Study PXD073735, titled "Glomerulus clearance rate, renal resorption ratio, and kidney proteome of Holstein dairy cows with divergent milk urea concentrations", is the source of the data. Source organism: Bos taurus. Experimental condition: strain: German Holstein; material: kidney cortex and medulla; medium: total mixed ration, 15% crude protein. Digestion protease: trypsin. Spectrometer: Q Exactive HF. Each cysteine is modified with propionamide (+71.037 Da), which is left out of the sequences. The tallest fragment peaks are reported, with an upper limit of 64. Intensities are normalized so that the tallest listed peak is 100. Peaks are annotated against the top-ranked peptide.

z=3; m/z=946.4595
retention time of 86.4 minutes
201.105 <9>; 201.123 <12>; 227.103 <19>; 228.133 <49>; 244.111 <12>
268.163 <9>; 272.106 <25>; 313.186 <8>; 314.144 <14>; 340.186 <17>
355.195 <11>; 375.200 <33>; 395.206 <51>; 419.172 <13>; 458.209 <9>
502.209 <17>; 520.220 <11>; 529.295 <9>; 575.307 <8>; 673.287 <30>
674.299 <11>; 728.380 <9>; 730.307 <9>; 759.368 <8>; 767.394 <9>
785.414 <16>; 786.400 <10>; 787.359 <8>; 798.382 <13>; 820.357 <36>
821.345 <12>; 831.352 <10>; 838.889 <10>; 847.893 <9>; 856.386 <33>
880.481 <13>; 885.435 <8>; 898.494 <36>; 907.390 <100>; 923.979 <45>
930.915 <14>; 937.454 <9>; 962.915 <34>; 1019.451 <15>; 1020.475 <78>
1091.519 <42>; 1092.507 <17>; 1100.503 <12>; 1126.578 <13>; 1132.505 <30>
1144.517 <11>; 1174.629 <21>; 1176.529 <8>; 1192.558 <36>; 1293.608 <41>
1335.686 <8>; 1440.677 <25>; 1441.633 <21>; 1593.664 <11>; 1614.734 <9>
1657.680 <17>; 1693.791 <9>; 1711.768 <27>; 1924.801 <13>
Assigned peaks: 395.206 y3 +GYR | 673.287 y5 +YD | 820.357 y6 +F | 907.390 y7 +S | 1020.475 y8 +L | 1091.519 y9 +A | 1192.558 y10 +T | 1293.608 y11 +T | 1440.677 y12 +F | 1614.734 y13 +C | 1711.768 y14 +P | 856.386 y14²⁺ | 529.295 b6 | 728.380 b8 +QA | 785.414 b9 +G | 898.494 b10 +I | 1126.578 b12 +PM | 1693.791 y14-H2O | 355.195 b4-H2O | 767.394 b9-H2O | 880.481 b10-H2O | 201.123 IS internal | 228.133 VQ internal | 244.111 PC-CO internal | 268.163 GIP internal | 272.106 PC internal | 419.172 PCF internal | 520.220 PCFT internal
Sequences that fit:
- AISTGVQAGIPMPCFTTALSFYDGYR | 99%
PTMs: only the fixed ones; Chemical formula: C128H193N31O38S2; Theoretical neutral mass: 2836.3564 Da; Error: +0.1 ppm; Share of listed intensity explained: 59%; Bond coverage: 15 of 25; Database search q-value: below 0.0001; Observed mass: 2836.357 Da; Order not shown by the fragments: A1-V6, Q7-A8, P11-M12, Y22-D23, G24-R26